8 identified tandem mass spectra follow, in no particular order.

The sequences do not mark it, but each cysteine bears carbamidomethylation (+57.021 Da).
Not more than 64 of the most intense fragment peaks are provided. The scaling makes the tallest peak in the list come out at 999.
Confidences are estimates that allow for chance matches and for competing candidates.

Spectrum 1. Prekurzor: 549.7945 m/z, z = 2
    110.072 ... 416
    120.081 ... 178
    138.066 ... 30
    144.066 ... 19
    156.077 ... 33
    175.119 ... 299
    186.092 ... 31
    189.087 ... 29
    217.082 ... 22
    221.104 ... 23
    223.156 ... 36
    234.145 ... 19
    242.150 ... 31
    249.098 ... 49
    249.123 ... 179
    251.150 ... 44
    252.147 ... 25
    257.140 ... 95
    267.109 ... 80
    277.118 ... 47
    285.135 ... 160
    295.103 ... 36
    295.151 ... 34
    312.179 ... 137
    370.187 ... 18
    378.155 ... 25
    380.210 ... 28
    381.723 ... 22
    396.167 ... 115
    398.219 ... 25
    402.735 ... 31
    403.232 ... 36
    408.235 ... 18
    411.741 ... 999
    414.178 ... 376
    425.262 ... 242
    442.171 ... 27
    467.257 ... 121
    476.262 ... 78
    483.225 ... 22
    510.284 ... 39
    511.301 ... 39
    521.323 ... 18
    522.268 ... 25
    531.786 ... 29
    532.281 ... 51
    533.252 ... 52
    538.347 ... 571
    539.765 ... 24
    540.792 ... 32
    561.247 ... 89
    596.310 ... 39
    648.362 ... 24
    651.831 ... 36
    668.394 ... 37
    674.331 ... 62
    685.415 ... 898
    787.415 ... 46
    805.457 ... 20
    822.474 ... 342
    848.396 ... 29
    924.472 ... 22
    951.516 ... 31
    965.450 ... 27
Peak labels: immonium H (110.072), immonium F (120.081), y1 (175.119), LH-CO internal (223.156), EH-H2O internal (249.098), a2 (249.123), LH internal (251.150), HF-CO internal (257.140), EH internal (267.109), b2 (277.118), HF internal (285.135), y2-NH3 (295.151), y2 (312.179), b3-H2O (396.167), HFL internal (398.219), y3-NH3 (408.235), y6++ (411.741), b3 (414.178), y3 (425.262), y7-H2O++ (467.257), y7++ (476.262), HFLL internal (511.301), y4-NH3 (521.323), a4 (533.252), y4 (538.347), p-H2O++ (540.792), b4 (561.247), y5-NH3 (668.394), b5 (674.331), y5 (685.415), b6 (787.415), y6 (822.474), b7 (924.472), y7 (951.516)
ID: FEHFLLHR - 99%
Calculated mass: 1097.5770 Da

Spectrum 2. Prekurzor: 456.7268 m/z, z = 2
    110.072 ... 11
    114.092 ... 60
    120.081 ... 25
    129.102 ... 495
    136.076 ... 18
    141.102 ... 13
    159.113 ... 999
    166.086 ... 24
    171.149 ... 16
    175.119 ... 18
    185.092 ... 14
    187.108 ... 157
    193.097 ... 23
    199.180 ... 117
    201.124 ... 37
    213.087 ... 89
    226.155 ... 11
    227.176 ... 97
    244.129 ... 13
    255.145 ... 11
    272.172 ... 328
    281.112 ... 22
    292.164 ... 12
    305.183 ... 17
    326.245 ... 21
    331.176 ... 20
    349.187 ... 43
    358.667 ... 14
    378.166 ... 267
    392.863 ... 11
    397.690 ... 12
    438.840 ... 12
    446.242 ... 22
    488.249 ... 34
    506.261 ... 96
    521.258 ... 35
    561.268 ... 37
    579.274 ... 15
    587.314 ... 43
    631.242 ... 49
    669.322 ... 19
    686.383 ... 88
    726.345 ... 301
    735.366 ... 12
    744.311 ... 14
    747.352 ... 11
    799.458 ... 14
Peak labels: immonium F (120.081), immonium Y (136.076), a2 (159.113), y1 (166.086), PD-CO internal (185.092), b2 (187.108), PD internal (213.087), KP internal (226.155), b3 (244.129), y2 (281.112), YK internal (292.164), GYK internal (349.187), y3 (378.166), GYKP internal (446.242), y4-H2O (488.249), y4 (506.261), y5 (669.322), y6 (726.345)
ID: SVGYKPDF - 99%
Calculated mass: 911.4389 Da

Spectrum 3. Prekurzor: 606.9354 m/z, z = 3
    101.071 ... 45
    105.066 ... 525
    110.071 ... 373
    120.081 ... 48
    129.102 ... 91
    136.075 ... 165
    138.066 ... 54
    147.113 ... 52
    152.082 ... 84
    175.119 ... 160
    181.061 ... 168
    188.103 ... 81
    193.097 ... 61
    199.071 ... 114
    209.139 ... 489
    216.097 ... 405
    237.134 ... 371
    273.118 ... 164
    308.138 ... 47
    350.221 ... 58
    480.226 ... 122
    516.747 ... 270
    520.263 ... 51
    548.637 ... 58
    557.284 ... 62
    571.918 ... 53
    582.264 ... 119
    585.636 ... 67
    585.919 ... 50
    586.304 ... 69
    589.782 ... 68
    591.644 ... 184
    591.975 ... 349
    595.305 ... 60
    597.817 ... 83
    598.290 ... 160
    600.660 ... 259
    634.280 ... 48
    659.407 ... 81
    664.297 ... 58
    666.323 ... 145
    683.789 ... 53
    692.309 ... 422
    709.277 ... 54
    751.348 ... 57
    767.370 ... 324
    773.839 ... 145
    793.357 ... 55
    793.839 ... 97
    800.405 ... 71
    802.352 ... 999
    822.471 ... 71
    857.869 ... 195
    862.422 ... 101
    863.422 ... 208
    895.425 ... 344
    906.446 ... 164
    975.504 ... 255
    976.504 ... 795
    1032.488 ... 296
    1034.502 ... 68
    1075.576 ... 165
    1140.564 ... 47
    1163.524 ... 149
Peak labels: immonium Q (101.071), immonium H (110.071), immonium Y (136.075), y1 (175.119), a2 (188.103), b2-NH3 (199.071), b2 (216.097), b3 (273.118), y4 (480.226), y9++ (516.747), y10++ (582.264), y6 (666.323), y12-NH3++ (683.789), y12++ (692.309), y7 (767.370), y13++ (773.839), y14-NH3++ (793.839), y14++ (802.352), y15-NH3++ (857.869), y8 (895.425), y9 (1032.488), y10 (1163.524)
ID: SQGYGYMHQTSVSSMR - 99%
Calculated mass: 1817.7825 Da

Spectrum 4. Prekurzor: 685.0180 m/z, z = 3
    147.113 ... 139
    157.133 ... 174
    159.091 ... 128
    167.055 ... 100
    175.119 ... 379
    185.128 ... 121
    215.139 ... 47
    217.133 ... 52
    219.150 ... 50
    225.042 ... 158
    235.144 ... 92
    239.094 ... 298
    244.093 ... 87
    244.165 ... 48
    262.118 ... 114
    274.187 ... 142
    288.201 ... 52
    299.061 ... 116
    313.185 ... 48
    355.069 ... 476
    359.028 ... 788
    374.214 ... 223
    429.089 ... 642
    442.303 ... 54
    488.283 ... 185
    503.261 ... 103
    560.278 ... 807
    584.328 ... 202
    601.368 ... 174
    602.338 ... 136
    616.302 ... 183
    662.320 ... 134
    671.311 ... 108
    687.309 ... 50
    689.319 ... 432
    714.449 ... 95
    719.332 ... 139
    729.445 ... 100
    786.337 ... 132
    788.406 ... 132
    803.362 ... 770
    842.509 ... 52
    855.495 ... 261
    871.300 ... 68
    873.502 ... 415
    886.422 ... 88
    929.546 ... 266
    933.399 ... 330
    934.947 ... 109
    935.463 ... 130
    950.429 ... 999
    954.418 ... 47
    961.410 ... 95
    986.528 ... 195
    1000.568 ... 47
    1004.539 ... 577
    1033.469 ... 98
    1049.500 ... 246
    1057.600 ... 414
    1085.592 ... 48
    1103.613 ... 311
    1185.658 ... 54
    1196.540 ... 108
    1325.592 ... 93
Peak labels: y1 (175.119), TL internal (215.139), NE internal (244.093), FN internal (262.118), y3 (374.214), b4 (442.303), y4 (503.261), y5 (560.278), y6-H2O (671.311), y6 (689.319), b7 (729.445), y7-NH3 (786.337), y7 (803.362), b9-H2O (855.495), b9 (873.502), y8-NH3 (933.399), y8 (950.429), b10-H2O (986.528), b10 (1004.539), y9 (1049.500), b11-H2O (1085.592), b11 (1103.613)
ID: KTLVSTVGSMVFNEGEAQR - 99%
Calculated mass: 2052.0310 Da

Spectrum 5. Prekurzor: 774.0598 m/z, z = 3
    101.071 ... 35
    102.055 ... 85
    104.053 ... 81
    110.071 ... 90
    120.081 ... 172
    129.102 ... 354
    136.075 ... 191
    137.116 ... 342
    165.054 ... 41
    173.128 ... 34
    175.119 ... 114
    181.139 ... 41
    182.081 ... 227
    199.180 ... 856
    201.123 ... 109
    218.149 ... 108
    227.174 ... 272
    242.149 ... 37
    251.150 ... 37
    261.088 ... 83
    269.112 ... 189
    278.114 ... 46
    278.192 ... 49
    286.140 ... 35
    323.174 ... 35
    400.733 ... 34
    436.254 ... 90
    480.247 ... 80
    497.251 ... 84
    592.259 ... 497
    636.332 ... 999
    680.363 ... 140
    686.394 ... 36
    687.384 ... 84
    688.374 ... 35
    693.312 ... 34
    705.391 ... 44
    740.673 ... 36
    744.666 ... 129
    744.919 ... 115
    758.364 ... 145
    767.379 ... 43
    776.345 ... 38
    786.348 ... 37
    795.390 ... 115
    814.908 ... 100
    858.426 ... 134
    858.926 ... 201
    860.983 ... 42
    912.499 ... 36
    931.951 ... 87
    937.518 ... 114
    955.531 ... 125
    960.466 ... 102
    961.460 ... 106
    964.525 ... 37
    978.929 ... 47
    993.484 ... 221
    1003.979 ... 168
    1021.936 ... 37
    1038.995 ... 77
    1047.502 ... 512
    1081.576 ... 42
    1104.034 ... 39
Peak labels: immonium Q (101.071), immonium E (102.055), immonium H (110.071), immonium F (120.081), immonium Y (136.075), LS-CO internal (173.128), y1 (175.119), a2 (199.180), LS internal (201.123), b2 (227.174), y10++ (636.332), y12++ (758.364), y13++ (814.908), y14++ (858.426), y14++ M+1 (858.926), y15++ (931.951), y16++ (960.466), y17++ (1003.979), y18-NH3++ (1038.995), y18++ (1047.502), y19++ (1104.034)
ID: LLSSGFSLEDPQTHSNRIYR - 99%
Calculated mass: 2319.1608 Da

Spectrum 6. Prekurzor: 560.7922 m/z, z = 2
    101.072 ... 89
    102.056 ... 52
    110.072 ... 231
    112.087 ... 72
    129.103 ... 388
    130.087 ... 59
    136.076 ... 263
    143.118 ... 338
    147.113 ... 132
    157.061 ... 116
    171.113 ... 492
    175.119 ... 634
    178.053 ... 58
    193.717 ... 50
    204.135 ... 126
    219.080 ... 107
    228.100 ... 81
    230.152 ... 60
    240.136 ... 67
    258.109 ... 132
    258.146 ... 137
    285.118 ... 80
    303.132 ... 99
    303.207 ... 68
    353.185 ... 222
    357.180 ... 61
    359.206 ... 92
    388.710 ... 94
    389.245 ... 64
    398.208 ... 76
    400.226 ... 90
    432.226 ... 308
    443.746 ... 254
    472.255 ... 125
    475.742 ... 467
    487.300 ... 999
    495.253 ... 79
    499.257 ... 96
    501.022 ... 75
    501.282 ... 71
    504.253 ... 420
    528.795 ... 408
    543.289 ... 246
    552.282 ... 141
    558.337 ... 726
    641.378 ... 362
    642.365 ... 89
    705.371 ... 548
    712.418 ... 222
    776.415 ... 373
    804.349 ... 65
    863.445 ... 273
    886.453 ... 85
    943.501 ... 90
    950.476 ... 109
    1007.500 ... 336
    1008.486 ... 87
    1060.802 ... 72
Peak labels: immonium R-NH3 (112.087), y1-H2O (129.103), y1-NH3 (130.087), a2 (143.118), y1 (147.113), b2 (171.113), AM[Oxidation] internal (219.080), a3 (230.152), b3-H2O (240.136), b3 (258.146), GSSA internal (303.132), y7++ (388.710), b5-H2O (398.208), y8-CH4SO++ (400.226), y8++ (432.226), y9-CH4SO++ (443.746), y10-CH4SO++ (472.255), y9++ (475.742), y4 (487.300), y10++ (504.253), p-CH4SO++ (528.795), p-NH3++ (552.282), y5 (558.337), y6-CH4SO (641.378), y6 (705.371), y7-CH4SO (712.418), y7 (776.415), y8 (863.445), y10-CH4SO (943.501), y9 (950.476), y10 (1007.500)
ID: LGSSAM[Oxidation]APSRK - 99%
Calculated mass: 1119.5706 Da

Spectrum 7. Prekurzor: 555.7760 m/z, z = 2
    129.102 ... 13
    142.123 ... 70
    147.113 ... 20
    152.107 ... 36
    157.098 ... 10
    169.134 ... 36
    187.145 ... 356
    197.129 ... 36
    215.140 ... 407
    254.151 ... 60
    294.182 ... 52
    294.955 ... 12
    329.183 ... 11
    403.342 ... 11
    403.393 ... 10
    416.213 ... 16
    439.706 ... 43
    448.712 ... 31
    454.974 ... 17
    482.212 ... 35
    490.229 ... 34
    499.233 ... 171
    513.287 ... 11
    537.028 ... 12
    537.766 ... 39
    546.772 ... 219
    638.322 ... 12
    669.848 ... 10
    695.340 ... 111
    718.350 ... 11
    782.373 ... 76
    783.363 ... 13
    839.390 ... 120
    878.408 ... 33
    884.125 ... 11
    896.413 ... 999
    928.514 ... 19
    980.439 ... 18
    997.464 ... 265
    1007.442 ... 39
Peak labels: y1-H2O (129.102), y1 (147.113), a2 (187.145), b2-H2O (197.129), b2 (215.140), b3-H2O (254.151), y2 (294.182), b4 (329.183), b5 (416.213), y9-H2O++ (439.706), y9++ (448.712), y10-H2O++ (490.229), y10++ (499.233), p-H2O++ (546.772), y5 (638.322), y6 (695.340), y7 (782.373), y8 (839.390), y9-H2O (878.408), y9 (896.413), y10-NH3 (980.439), y10 (997.464)
ID: LTGGSGTNEFK - 99%
Calculated mass: 1109.5353 Da

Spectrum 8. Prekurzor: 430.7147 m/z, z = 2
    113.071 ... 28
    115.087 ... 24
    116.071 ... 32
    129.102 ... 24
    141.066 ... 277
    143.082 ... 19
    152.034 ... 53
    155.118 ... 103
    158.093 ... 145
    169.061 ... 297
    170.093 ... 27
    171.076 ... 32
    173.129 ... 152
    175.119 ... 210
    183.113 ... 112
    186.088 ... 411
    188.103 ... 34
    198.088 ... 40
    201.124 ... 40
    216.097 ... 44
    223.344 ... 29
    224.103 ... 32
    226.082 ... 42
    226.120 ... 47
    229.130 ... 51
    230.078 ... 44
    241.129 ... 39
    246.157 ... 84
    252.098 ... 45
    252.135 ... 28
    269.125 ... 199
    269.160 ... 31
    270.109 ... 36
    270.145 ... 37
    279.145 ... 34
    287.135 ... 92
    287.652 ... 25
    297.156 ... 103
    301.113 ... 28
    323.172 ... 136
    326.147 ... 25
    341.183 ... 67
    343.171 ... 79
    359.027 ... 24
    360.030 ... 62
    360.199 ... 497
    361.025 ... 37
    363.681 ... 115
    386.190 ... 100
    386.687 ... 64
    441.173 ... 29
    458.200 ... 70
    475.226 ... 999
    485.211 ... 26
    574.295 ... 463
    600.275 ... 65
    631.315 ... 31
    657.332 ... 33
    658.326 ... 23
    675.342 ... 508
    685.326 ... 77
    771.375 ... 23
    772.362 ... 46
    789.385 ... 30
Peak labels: a2 (158.093), b2-NH3 (169.061), TV-CO internal (173.129), y1 (175.119), TV-H2O internal (183.113), b2 (186.088), NT-CO internal (188.103), NT-H2O internal (198.088), TV internal (201.124), NT internal (216.097), y2-NH3 (229.130), DN internal (230.078), y2 (246.157), b3-H2O (269.125), b3-NH3 (270.109), b3 (287.135), y5++ (287.652), DNA internal (301.113), y3-NH3 (343.171), y3 (360.199), y7-H2O++ (386.190), y7-NH3++ (386.687), y4-NH3 (458.200), y4 (475.226), y5 (574.295), y6-H2O (657.332), y6 (675.342), y7-H2O (771.375), y7-NH3 (772.362), y7 (789.385)
ID: ANTVDNAR - 99%
Calculated mass: 859.4148 Da

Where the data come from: The biological source of the sample is Homo sapiens. Method used for fragmentation: HCD.